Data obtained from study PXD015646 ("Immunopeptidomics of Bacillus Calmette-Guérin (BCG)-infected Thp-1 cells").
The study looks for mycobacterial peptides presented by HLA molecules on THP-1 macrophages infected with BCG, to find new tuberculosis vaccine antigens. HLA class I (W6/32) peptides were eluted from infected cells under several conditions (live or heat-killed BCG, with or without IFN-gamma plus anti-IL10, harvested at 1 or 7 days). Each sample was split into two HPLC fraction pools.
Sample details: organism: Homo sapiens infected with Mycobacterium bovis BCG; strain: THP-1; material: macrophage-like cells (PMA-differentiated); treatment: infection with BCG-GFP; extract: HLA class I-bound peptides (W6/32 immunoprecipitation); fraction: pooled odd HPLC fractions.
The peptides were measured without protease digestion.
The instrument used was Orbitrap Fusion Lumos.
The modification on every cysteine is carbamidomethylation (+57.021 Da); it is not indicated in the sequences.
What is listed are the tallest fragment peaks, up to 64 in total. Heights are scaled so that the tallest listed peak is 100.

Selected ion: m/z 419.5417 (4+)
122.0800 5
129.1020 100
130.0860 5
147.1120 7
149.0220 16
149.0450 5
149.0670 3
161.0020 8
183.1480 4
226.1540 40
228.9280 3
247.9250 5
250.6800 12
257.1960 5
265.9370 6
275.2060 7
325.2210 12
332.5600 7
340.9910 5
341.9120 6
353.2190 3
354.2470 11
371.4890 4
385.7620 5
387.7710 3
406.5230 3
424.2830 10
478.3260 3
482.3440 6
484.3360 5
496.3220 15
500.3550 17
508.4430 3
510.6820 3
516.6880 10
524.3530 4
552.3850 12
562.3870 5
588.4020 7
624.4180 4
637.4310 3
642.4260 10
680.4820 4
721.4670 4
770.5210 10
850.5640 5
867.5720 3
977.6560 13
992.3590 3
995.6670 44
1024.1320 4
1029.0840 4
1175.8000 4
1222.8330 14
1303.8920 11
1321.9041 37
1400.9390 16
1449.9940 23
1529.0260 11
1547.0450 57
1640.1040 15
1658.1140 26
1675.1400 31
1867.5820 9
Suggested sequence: KPKVVKPKKAAPKKK, very high, 99%
Calculated monoisotopic mass: 1674.1396 Da | Mass error: -1.1 ppm | Bond coverage: 11 of 14 | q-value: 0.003 | Source protein: Histone H1.2 (H1-2, P16403) | Protein positions: 199-213 | Observed mass: 1674.138 Da | Residues the ladder does not order: P7-K8, P12-K13
Annotation:
- y(1), 147.1120
- y(2), 275.2060
- y(4), 500.3550
- y(4)++, 250.6800
- y(6), 642.4260
- y(7), 770.5210
- y(7)++, 385.7620
- y(9), 995.6670
- y(9)+++, 332.5600
- y(10)++, 562.3870
- y(11), 1222.8330
- y(12), 1321.9041
- y(13), 1449.9940
- y(14), 1547.0450
- b(2), 226.1540
- b(3), 354.2470
- b(5), 552.3850
- b(6), 680.4820
- b(11), 1175.8000
- b(11)++, 588.4020
- b(13), 1400.9390
- b(14), 1529.0260
- y(1)-H2O, 129.1020
- y(1)-NH3, 130.0860
- y(2)-H2O, 257.1960
- y(4)-H2O, 482.3440
- parent, 1675.1400
- internal-PKV, 325.2210
- internal-PKKAA, 496.3220